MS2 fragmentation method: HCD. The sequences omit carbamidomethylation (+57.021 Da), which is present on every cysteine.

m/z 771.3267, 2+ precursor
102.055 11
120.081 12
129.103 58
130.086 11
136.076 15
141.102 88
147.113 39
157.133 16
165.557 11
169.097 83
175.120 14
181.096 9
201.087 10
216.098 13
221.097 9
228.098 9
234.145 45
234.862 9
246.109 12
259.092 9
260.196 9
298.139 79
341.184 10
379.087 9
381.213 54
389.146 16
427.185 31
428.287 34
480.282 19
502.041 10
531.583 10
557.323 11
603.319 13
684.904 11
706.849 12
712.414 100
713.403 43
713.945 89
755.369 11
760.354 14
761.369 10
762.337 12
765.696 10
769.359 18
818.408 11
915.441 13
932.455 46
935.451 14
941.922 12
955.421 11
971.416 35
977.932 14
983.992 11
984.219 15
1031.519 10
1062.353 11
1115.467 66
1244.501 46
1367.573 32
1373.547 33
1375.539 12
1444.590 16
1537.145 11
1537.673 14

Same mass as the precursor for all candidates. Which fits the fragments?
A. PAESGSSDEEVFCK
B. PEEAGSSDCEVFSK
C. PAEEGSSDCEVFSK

C, PAEEGSSDCEVFSK.

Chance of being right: 99%
Peaks accounted for:
147.113  y1
234.145  y2
381.213  y3
480.282  y4
769.359  y6
971.416  y8
1115.467  y10
1244.501  y11
1373.547  y12
1444.590  y13
169.097  b2
298.139  b3
427.185  b4
129.103  y1-18
130.086  y1-17
141.102  a2
201.087  internal AE
259.092  internal EE
389.146  internal CEV
102.055  E immonium
120.081  F immonium